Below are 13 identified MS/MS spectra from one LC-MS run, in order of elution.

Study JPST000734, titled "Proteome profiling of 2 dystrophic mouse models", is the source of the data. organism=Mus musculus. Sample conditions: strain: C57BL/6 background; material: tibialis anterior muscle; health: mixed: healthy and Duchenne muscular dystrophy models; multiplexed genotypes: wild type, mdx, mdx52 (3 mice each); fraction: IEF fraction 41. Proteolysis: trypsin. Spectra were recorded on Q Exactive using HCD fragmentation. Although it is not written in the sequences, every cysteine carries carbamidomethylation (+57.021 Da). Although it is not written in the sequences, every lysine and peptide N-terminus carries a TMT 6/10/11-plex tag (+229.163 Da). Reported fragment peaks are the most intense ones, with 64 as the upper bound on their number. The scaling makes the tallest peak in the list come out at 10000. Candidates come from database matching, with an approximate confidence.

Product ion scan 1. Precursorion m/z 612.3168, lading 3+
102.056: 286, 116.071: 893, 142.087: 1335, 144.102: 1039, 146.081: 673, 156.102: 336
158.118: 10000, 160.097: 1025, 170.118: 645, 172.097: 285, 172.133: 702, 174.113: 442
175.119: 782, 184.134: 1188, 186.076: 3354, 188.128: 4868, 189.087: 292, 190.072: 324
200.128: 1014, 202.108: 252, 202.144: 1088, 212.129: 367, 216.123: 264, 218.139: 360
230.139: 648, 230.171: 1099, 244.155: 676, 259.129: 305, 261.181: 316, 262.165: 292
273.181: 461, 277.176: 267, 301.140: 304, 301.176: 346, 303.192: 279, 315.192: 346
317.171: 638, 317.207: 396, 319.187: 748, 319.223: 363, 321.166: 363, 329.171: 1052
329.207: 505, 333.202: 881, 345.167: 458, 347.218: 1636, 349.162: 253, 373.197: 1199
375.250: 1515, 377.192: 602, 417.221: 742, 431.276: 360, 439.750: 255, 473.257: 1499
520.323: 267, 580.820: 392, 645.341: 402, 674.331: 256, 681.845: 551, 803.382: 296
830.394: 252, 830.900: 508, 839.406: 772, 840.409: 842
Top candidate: GADSGGEKEEGANR, probability 90%
Intensity explained: 11% | Stretches of unproven order: G1-D3, S4-G6, G11-N13
Labelled peaks: 175.119 (y1+), 417.221 (y4+), 681.845 (y11++), 473.257 (b3+), 674.331 (b6+), 803.382 (b7+), 580.820 (b8++), 645.341 (b9++), 102.056 (immonium E), 230.171 (cleaved tag)

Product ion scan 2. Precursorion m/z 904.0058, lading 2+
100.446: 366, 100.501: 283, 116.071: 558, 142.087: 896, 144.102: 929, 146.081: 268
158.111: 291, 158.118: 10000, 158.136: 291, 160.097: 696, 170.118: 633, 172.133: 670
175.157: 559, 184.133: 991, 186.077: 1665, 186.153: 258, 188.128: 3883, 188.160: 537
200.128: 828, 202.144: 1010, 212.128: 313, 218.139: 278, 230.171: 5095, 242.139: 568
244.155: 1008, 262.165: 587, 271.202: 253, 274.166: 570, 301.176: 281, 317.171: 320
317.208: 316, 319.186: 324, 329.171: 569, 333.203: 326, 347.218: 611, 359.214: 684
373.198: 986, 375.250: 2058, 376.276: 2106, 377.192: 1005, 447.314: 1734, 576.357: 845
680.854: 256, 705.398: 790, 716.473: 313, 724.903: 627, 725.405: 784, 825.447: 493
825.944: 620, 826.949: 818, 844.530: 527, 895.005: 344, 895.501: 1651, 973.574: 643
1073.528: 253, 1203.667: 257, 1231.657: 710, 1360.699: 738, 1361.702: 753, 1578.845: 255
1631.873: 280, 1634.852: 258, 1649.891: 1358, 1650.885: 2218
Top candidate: EKQEEEEAK, probability 99%
Intensity explained: 31% | Stretches of unproven order: none
Labelled peaks: 376.276 (y1+), 447.314 (y2+), 576.357 (y3+), 705.398 (y4+), 724.903 (y8++), 359.214 (b1+), 716.473 (b2+), 844.530 (b3+), 973.574 (b4+), 1231.657 (b6+), 1360.699 (b7+), 680.854 (b7++), 1073.528 (y7-H2O+), 1203.667 (a6+), 895.005 (p-H2O++), 895.501 (p-NH3++), 230.171 (cleaved tag), 725.405 (y8++ 13C), 1361.702 (b7+ 13C)

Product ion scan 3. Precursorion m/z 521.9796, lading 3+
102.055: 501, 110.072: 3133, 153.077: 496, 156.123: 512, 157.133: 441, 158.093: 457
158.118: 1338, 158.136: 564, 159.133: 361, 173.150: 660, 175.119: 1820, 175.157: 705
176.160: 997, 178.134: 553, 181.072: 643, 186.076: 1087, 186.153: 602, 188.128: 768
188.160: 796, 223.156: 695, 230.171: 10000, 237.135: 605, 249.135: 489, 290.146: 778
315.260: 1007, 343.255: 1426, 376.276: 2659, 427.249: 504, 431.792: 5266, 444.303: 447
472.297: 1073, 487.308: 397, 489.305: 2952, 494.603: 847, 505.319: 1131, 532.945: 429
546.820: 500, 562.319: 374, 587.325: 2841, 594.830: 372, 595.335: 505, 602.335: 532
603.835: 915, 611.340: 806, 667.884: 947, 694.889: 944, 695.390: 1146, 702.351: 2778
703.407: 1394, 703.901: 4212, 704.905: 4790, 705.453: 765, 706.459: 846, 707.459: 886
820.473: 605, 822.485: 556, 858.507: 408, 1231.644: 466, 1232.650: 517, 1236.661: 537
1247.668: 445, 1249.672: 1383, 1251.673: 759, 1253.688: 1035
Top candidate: LEDDKEK, probability 99%
Intensity explained: 44% | Stretches of unproven order: none
Labelled peaks: 376.276 (y1+), 505.319 (y2+), 431.792 (y3++), 489.305 (y4++), 546.820 (y5++), 611.340 (y6++), 343.255 (b1+), 472.297 (b2+), 587.325 (b3+), 702.351 (b4+), 594.830 (b6++), 487.308 (y2-H2O+), 602.335 (y6-H2O++), 315.260 (a1+), 444.303 (a2+), 102.055 (immonium E), 230.171 (cleaved tag), 595.335 (b6++ 13C)

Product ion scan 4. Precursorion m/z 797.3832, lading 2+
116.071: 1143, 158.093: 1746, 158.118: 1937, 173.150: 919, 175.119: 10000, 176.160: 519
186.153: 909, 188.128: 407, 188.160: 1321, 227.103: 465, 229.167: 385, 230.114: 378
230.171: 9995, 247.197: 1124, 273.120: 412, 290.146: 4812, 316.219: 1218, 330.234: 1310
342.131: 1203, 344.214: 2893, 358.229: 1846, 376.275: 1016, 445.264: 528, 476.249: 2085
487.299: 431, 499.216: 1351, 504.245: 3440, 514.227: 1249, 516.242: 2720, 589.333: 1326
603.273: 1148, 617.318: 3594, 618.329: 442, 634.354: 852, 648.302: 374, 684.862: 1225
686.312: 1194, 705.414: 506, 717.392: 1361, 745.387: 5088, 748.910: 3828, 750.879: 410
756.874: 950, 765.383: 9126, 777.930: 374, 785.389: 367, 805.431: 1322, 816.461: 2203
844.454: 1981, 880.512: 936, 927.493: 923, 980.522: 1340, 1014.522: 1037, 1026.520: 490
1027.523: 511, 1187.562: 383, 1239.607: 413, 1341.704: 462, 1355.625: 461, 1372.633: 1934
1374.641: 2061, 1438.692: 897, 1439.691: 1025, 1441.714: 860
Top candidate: NCLQVM(ox)SPEDR, probability 99%
Intensity explained: 63% | Stretches of unproven order: L3-Q4, P8-E9
Labelled peaks: 175.119 (y1+), 290.146 (y2+), 516.242 (y4+), 603.273 (y5+), 344.214 (b1+), 504.245 (b2+), 745.387 (b4+), 844.454 (b5+), 158.093 (y1-NH3+), 273.120 (y2-NH3+), 499.216 (y4-NH3+), 686.312 (y6-CH4SO+), 1026.520 (y9-CH4SO+), 927.493 (b6-CH4SO+), 1014.522 (b7-CH4SO+), 316.219 (a1+), 476.249 (a2+), 589.333 (a3+), 717.392 (a4+), 816.461 (a5+), 765.383 (p-CH4SO++), 227.103 (internal PE), 342.131 (internal PED), 230.171 (cleaved tag), 1027.523 (y9-CH4SO+ 13C)

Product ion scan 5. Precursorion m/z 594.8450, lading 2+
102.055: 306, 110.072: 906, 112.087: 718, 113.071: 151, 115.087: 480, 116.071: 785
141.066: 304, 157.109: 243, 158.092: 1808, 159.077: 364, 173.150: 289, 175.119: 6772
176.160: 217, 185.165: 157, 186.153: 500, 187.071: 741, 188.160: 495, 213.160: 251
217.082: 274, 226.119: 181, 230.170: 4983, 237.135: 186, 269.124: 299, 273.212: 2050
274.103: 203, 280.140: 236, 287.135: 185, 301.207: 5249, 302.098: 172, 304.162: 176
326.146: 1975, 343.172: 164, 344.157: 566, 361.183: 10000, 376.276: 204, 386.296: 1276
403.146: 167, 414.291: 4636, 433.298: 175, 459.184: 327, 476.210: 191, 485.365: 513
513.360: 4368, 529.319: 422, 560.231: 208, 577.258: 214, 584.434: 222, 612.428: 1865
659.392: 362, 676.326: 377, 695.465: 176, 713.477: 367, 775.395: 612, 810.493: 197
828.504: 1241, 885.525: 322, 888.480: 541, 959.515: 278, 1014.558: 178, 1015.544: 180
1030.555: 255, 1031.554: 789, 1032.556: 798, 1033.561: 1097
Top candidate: AIVVTDGER, probability 99%
Intensity explained: 82% | Stretches of unproven order: none
Labelled peaks: 175.119 (y1+), 304.162 (y2+), 361.183 (y3+), 476.210 (y4+), 577.258 (y5+), 676.326 (y6+), 775.395 (y7+), 888.480 (y8+), 301.207 (b1+), 414.291 (b2+), 513.360 (b3+), 612.428 (b4+), 713.477 (b5+), 828.504 (b6+), 885.525 (b7+), 1014.558 (b8+), 157.109 (y1-H2O+), 158.092 (y1-NH3+), 287.135 (y2-NH3+), 343.172 (y3-H2O+), 344.157 (y3-NH3+), 459.184 (y4-NH3+), 560.231 (y5-NH3+), 695.465 (b5-H2O+), 810.493 (b6-H2O+), 273.212 (a1+), 386.296 (a2+), 485.365 (a3+), 584.434 (a4+), 159.077 (internal GE-CO), 185.165 (internal IV-CO), 187.071 (internal GE), 213.160 (internal IV), 217.082 (internal TD), 274.103 (internal TDG), 302.098 (internal DGE), 403.146 (internal TDGE), 102.055 (immonium E), 112.087 (immonium R-NH3), 230.170 (cleaved tag)

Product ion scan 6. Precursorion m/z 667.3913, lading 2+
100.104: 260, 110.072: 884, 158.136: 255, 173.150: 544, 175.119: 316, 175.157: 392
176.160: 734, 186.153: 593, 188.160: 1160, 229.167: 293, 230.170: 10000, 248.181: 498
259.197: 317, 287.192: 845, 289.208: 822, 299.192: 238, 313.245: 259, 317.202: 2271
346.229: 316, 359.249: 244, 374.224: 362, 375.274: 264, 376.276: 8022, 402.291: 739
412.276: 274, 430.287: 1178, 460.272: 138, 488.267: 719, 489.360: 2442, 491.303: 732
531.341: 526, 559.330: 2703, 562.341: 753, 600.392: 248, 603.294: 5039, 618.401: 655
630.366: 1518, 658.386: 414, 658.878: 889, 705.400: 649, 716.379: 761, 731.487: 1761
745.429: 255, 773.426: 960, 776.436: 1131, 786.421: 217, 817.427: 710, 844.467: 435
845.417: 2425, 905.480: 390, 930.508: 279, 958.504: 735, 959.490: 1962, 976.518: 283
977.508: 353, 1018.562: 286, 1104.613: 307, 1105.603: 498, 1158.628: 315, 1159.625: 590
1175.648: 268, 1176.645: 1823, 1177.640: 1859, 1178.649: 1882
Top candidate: GSNDLEIK, probability 99%
Intensity explained: 53% | Stretches of unproven order: none
Labelled peaks: 376.276 (y1+), 489.360 (y2+), 618.401 (y3+), 731.487 (y4+), 287.192 (b1+), 374.224 (b2+), 488.267 (b3+), 603.294 (b4+), 716.379 (b5+), 845.417 (b6+), 958.504 (b7+), 359.249 (y1-NH3+), 600.392 (y3-H2O+), 259.197 (a1+), 346.229 (a2+), 460.272 (a3+), 817.427 (a6+), 930.508 (a7+), 658.386 (p-H2O++), 658.878 (p-NH3++), 230.170 (cleaved tag)

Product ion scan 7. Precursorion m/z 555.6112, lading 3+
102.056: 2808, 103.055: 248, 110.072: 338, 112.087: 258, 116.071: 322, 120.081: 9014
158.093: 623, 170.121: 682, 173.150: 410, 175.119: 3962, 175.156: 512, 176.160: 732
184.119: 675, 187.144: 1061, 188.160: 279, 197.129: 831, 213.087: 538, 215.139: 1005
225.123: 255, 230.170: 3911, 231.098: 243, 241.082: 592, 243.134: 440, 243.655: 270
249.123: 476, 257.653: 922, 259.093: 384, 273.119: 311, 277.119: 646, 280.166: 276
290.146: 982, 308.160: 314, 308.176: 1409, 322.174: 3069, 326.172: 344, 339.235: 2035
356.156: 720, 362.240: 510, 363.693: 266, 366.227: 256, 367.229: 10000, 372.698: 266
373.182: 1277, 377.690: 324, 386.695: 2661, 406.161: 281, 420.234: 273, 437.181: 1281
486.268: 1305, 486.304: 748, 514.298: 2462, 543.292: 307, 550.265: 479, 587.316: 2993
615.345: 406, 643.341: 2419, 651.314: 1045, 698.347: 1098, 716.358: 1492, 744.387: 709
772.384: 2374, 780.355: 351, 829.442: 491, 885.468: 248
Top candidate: HFEELETIM(ox)DR, probability 99%
Intensity explained: 88% | Stretches of unproven order: none
Labelled peaks: 175.119 (y1+), 290.146 (y2+), 437.181 (y3+), 550.265 (y4+), 651.314 (y5+), 780.355 (y6+), 367.229 (b1+), 184.119 (b1++), 514.298 (b2+), 257.653 (b2++), 643.341 (b3+), 322.174 (b3++), 772.384 (b4+), 386.695 (b4++), 885.468 (b5+), 158.093 (y1-NH3+), 273.119 (y2-NH3+), 373.182 (y3-CH4SO+), 486.268 (y4-CH4SO+), 587.316 (y5-CH4SO+), 716.358 (y6-CH4SO+), 829.442 (y7-CH4SO+), 377.690 (b4-H2O++), 339.235 (a1+), 486.304 (a2+), 615.345 (a3+), 744.387 (a4+), 187.144 (internal TI-CO), 197.129 (internal TI-H2O), 213.087 (internal ET-H2O), 215.139 (internal TI), 225.123 (internal EL-H2O), 231.098 (internal ET), 241.082 (internal EE-H2O), 243.134 (internal EL), 249.123 (internal FE-CO), 259.093 (internal EE), 277.119 (internal FE), 406.161 (internal FEE), 102.056 (immonium E), 110.072 (immonium H), 112.087 (immonium R-NH3), 120.081 (immonium F), 230.170 (cleaved tag)

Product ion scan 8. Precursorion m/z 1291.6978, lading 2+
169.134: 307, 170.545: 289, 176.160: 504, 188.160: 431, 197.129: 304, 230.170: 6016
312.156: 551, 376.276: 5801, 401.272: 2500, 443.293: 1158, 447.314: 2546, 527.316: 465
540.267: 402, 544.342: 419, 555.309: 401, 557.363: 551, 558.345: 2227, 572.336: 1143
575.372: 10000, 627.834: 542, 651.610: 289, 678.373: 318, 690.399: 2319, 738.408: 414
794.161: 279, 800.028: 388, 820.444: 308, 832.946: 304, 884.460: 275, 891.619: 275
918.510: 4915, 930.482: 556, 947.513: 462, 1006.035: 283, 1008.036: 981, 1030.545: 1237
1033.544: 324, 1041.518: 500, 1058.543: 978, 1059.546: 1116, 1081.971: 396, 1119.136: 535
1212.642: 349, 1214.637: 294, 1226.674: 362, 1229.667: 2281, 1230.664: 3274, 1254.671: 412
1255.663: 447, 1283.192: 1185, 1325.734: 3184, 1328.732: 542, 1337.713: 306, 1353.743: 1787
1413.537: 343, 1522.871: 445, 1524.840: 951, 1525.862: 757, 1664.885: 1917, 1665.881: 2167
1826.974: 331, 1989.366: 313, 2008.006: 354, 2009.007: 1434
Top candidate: GREPSSSQPVVPVDVEDQAK, probability 99%
Intensity explained: 84% | Stretches of unproven order: G1-R2, P4-S5, P9-V10, P12-V13, V15-E16
Labelled peaks: 376.276 (y1+), 447.314 (y2+), 575.372 (y3+), 690.399 (y4+), 918.510 (y6+), 1033.544 (y7+), 1229.667 (y9+), 1328.732 (y10+), 1524.840 (y12+), 1826.974 (y15+), 1006.035 (y17++), 443.293 (b2+), 572.336 (b3+), 930.482 (b7+), 1058.543 (b8+), 1254.671 (b10+), 627.834 (b10++), 1353.743 (b11+), 1664.885 (b14+), 832.946 (b14++), 2008.006 (b17+), 557.363 (y3-H2O+), 558.345 (y3-NH3+), 1212.642 (y9-NH3+), 555.309 (b3-NH3+), 738.408 (b5-H2O+), 1041.518 (b8-NH3+), 1059.546 (b18-H2O++), 544.342 (a3+), 1030.545 (a8+), 1226.674 (a10+), 1325.734 (a11+), 1283.192 (p-NH3++), 169.134 (internal PV-CO), 197.129 (internal PV), 312.156 (internal PVD), 540.267 (internal PVDVE), 230.170 (cleaved tag), 1230.664 (y9+ 13C), 1255.663 (b10+ 13C), 1665.881 (b14+ 13C)

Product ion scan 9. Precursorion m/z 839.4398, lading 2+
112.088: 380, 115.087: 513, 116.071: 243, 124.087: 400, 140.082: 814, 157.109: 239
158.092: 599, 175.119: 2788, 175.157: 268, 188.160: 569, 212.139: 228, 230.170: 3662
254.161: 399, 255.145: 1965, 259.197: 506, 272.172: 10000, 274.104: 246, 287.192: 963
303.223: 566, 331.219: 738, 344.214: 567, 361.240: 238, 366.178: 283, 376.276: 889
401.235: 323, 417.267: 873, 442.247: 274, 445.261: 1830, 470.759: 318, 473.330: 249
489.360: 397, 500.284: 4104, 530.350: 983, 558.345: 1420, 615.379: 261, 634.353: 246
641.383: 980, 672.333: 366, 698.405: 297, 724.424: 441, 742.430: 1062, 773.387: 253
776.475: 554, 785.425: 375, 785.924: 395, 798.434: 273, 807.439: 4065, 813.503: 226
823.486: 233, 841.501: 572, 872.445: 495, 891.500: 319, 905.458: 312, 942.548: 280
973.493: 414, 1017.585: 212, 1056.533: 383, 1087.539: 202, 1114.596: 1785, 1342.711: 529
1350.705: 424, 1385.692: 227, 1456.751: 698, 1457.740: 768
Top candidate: GGTLM(ox)TVTGDVEPR, probability 99%
Intensity explained: 76% | Stretches of unproven order: G9-D10, V11-E12
Labelled peaks: 175.119 (y1+), 272.172 (y2+), 500.284 (y4+), 672.333 (y6+), 773.387 (y7+), 872.445 (y8+), 973.493 (y9+), 287.192 (b1+), 344.214 (b2+), 445.261 (b3+), 558.345 (b4+), 157.109 (y1-H2O+), 158.092 (y1-NH3+), 254.161 (y2-H2O+), 255.145 (y2-NH3+), 1056.533 (y10-CH4SO+), 641.383 (b5-CH4SO+), 742.430 (b6-CH4SO+), 841.501 (b7-CH4SO+), 942.548 (b8-CH4SO+), 1114.596 (b10-CH4SO+), 1342.711 (b12-CH4SO+), 259.197 (a1+), 417.267 (a3+), 530.350 (a4+), 807.439 (p-CH4SO++), 274.104 (internal TGD), 112.088 (immonium R-NH3), 230.170 (cleaved tag)

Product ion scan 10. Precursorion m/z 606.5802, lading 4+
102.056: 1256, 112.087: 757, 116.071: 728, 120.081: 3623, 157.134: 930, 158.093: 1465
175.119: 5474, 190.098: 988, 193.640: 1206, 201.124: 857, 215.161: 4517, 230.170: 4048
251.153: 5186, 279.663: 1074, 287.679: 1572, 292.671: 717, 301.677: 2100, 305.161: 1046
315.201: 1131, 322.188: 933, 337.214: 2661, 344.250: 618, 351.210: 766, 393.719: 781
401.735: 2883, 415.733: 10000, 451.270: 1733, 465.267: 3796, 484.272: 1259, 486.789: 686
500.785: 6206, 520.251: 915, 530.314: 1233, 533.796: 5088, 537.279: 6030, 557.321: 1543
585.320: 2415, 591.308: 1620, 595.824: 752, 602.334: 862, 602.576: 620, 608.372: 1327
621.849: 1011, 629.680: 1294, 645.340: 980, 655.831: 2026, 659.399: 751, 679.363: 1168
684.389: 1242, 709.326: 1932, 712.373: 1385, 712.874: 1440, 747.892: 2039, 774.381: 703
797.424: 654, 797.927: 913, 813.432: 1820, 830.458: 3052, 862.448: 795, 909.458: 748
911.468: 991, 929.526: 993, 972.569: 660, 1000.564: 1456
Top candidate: RDTVEVALEDKGDNTFR, probability 99%
Intensity explained: 77% | Stretches of unproven order: G12-D13, N14-T15
Labelled peaks: 175.119 (y1+), 322.188 (y2+), 537.279 (y4+), 709.326 (y6+), 533.796 (y7++), 591.308 (y8++), 655.831 (y9++), 712.373 (y10++), 747.892 (y11++), 797.424 (y12++), 193.640 (b1++), 251.153 (b2++), 301.677 (b3++), 351.210 (b4++), 830.458 (b5+), 415.733 (b5++), 929.526 (b6+), 465.267 (b6++), 1000.564 (b7+), 500.785 (b7++), 621.849 (b9++), 679.363 (b10++), 629.680 (b13+++), 158.093 (y1-NH3+), 305.161 (y2-NH3+), 520.251 (y4-NH3+), 484.272 (b2-NH3+), 585.320 (b3-NH3+), 292.671 (b3-H2O++), 684.389 (b4-NH3+), 813.432 (b5-NH3+), 972.569 (a7+), 201.124 (internal TV), 530.314 (internal DKG), 602.334 (internal EDK), 645.340 (internal DKGD), 102.056 (immonium E), 112.087 (immonium R-NH3), 120.081 (immonium F), 230.170 (cleaved tag), 712.874 (y10++ 13C), 797.927 (y12++ 13C)

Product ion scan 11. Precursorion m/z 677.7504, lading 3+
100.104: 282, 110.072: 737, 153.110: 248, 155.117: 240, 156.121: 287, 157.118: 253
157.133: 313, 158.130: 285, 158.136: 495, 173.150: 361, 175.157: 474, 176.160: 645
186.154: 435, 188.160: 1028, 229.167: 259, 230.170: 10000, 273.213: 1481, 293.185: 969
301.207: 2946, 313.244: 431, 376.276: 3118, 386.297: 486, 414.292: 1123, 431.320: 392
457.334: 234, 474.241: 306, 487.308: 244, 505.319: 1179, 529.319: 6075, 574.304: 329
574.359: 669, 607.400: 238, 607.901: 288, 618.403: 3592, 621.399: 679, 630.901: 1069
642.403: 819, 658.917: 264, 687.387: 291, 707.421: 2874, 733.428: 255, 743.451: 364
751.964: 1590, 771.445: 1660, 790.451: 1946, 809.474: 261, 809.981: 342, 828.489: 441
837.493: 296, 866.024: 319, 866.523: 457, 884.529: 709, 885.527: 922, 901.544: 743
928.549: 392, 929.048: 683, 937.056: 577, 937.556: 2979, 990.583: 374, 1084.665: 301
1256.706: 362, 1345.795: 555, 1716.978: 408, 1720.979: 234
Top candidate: ALDLELKGDIEK, probability 99%
Intensity explained: 70% | Stretches of unproven order: none
Labelled peaks: 376.276 (y1+), 505.319 (y2+), 618.403 (y3+), 733.428 (y4+), 790.451 (y5+), 574.359 (y6++), 630.901 (y7++), 751.964 (y9++), 809.474 (y10++), 866.024 (y11++), 301.207 (b1+), 414.292 (b2+), 529.319 (b3+), 642.403 (b4+), 771.445 (b5+), 884.529 (b6+), 621.399 (b7++), 707.421 (b9++), 828.489 (b11++), 487.308 (y2-H2O+), 743.451 (y9-NH3++), 866.523 (b6-H2O+), 273.213 (a1+), 386.297 (a2+), 230.170 (cleaved tag), 809.981 (y10++ 13C)

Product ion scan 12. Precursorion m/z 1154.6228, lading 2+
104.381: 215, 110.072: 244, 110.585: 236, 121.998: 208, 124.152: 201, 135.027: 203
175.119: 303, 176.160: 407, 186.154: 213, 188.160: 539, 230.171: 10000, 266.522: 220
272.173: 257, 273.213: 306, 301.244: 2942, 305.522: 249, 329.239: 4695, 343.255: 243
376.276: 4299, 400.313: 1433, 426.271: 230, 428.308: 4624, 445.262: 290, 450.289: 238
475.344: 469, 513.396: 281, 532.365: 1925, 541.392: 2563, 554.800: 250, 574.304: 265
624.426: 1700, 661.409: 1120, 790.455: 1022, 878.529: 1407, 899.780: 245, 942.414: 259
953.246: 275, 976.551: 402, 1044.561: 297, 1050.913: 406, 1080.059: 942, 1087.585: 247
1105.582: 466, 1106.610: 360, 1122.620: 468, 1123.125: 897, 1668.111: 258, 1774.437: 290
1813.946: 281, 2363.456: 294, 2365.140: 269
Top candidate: VVLM(ox)QCNIESVEEGVK, probability 99%
Intensity explained: 77% | Stretches of unproven order: M4-E9, S10-V11
Labelled peaks: 376.276 (y1+), 475.344 (y2+), 532.365 (y3+), 661.409 (y4+), 790.455 (y5+), 976.551 (y7+), 329.239 (b1+), 428.308 (b2+), 541.392 (b3+), 1087.585 (y8-H2O+), 624.426 (b4-CH4SO+), 301.244 (a1+), 400.313 (a2+), 513.396 (a3+), 1122.620 (p-CH4SO++), 230.171 (cleaved tag), 1123.125 (p-CH4SO++ 13C)

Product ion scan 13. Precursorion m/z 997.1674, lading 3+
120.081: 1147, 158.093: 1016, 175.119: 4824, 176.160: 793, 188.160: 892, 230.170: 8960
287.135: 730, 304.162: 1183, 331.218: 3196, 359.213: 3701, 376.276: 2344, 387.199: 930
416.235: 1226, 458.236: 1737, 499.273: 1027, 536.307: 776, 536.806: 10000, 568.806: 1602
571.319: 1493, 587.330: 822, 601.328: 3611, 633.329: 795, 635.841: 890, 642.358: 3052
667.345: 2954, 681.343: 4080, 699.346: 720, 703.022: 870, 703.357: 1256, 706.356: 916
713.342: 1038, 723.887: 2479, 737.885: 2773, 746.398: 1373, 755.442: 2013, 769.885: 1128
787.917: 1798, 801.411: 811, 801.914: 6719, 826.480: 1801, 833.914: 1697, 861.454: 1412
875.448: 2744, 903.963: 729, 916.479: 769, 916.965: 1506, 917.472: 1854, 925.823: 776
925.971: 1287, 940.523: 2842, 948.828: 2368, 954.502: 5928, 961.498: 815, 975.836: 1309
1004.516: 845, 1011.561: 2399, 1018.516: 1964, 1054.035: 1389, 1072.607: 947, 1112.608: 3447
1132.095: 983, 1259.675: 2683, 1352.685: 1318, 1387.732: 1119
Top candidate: EGM(ox)TKDECLQFTANALALAM(ox)ER, probability 99%
Intensity explained: 46% | Stretches of unproven order: M3-D6, F11-A13, N14-L16, A17-M20
Labelled peaks: 175.119 (y1+), 304.162 (y2+), 706.356 (y6+), 1004.516 (y9+), 359.213 (b1+), 416.235 (b2+), 568.806 (b6++), 633.329 (b7++), 713.342 (b8++), 769.885 (b9++), 833.914 (b10++), 158.093 (y1-NH3+), 287.135 (y2-NH3+), 387.199 (y3-CH4SO+), 458.236 (y4-CH4SO+), 571.319 (y5-CH4SO+), 642.358 (y6-CH4SO+), 755.442 (y7-CH4SO+), 826.480 (y8-CH4SO+), 940.523 (y9-CH4SO+), 1011.561 (y10-CH4SO+), 1112.608 (y11-CH4SO+), 1259.675 (y12-CH4SO+), 1387.732 (y13-CH4SO+), 499.273 (b3-CH4SO+), 1072.607 (b6-CH4SO+), 331.218 (a1+), 975.836 (p-CH4SO+++), 120.081 (immonium F), 230.170 (cleaved tag)